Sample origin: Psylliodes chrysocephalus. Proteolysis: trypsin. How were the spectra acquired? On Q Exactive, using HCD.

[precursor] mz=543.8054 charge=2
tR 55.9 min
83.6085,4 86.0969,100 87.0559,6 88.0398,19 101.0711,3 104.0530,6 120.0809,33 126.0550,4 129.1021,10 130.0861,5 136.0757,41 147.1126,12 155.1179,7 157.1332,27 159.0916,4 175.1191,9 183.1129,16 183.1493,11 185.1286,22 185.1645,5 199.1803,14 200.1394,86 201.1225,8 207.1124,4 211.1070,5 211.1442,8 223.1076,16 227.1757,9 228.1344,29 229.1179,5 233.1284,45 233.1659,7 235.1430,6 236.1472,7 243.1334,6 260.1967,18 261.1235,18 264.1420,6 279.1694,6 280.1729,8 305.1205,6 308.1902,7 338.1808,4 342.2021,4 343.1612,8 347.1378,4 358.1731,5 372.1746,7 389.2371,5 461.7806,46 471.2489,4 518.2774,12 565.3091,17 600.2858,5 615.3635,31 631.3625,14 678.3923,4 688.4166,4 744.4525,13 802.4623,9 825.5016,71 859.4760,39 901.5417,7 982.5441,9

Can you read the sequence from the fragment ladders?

Precursor m/z 543.8054 at 2+ works out to 1085.596 Da neutral mass.

Beginning at water plus a proton (19.018), read the y ions from the C-terminus:
y1 147.1126: +128.0948 = K
y2 260.1967: +113.0841 = L/I
y3 389.2371: +129.0404 = E
y4 518.2774: +129.0403 = E
y5 631.3625: +113.0851 = L/I
y6 744.4525: +113.0900 = L/I
y7 859.4760: +115.0235 = D
Beyond the last y ion, up to the whole peptide (MH+): 227.13 = maybe A + R, or L/I + N, or Q + V; order not shown

Beginning at a proton (1.007), read the b ions from the N-terminus:
b2 228.1344: +227.1271 = maybe A + R, or L/I + N, or Q + V; order not shown
b3 343.1612: +115.0268 = D

Reading, N- to C-terminus: [227.1271 Da]DLLEELK (unresolved stretches are given as masses). Mass does not tell L from I, so L stands for either.

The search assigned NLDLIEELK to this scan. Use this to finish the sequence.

227.1271 = NL (calculated 227.127)
The whole peptide comes to 1085.597 Da, against 1085.596 measured.

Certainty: confident, 99%
Matched peaks:
| m/z | ion |
|---|---|
| 86.0969 | immonium L/I |
| 87.0559 | a1 |
| 88.0398 | immonium D |
| 129.1021 | y1-H2O |
| 130.0861 | y1-NH3 |
| 147.1126 | y1 |
| 200.1394 | a2 |
| 211.1070 | b2-NH3 |
| 228.1344 | b2 |
| 260.1967 | y2 |
| 342.2021 | internal LDL |
| 343.1612 | b3 |
| 372.1746 | internal IEE |
| 389.2371 | y3 |
| 518.2774 | y4 |
| 631.3625 | y5 |
| 744.4525 | y6 |
| 859.4760 | y7 |